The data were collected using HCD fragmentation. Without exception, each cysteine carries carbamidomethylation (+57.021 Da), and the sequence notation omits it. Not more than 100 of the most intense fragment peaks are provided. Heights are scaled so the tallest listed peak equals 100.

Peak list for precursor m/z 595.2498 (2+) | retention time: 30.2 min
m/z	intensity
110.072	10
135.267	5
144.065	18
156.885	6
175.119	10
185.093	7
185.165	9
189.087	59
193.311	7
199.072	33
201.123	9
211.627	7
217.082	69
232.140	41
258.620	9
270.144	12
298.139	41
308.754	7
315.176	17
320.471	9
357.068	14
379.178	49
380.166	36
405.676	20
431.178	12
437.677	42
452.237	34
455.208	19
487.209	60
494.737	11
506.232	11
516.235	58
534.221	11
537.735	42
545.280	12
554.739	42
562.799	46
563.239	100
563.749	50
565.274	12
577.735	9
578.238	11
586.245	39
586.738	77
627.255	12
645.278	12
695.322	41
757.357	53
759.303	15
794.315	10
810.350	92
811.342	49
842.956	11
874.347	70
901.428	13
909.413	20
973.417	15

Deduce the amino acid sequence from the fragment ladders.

Precursor neutral mass is 1188.485 Da (m/z 595.2498, charge state 2+).

y ladder, starting at 19.018 for water plus a proton, read from the C-terminus:
y1 175.119: +156.101 = R
y2 232.140: +57.021 = G
y3 379.178: +147.038 = M(+15.99)
y4 516.235: +137.057 = H
y5 645.278: +129.043 = E
y7 874.347: +229.069 = perhaps D + N (order unknown)
y8 973.417: +99.070 = V
Mass difference, last y ion to MH+: 216.08 = perhaps D + T, or E + S (order unknown)

b ions, from the N-terminus, starting at a proton (1.007):
b2 217.082: +216.075 = perhaps D + T, or E + S (order unknown)
b4 431.178: +214.096 = perhaps D + V (order unknown)

b 431.178 plus y 874.347 differs from the neutral mass plus two protons by 115.03 = D
b 431.178 plus y 645.278 differs from the neutral mass plus two protons by 114.04 = N

Combined: [216.075]VDNEHM(ox)GR. These steps give only the mass of each gap.

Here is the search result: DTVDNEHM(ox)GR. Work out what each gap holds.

DT weighs 216.075, for the gap of 216.075.
Whole peptide: calculated 1188.483 Da, measured 1188.485.

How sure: very strong
Peak labels: y(7)-CH4SO at 810.350 | prec-NH3++ at 586.738 | y(7) at 874.347 | b(2) at 217.082 | y(8)++ at 487.209 | a(2) at 189.087 | y(4) at 516.235 | y(3) at 379.178 | y(7)++ at 437.677 | y(9)++ at 537.735 | y(2) at 232.140 | y(6)-CH4SO at 695.322 | b(3)-H2O at 298.139 | prec-H2O++ at 586.245 | y(6)++ at 380.166 | y(4)-CH4SO at 452.237 | b(2)-H2O at 199.072 | y(8)-CH4SO at 909.413 | y(7)-CH4SO++ at 405.676 | y(3)-CH4SO at 315.176 | y(8) at 973.417 | b(4) at 431.178 | y(5) at 645.278 | y(1) at 175.119 | imm H at 110.072 | internal TV at 201.123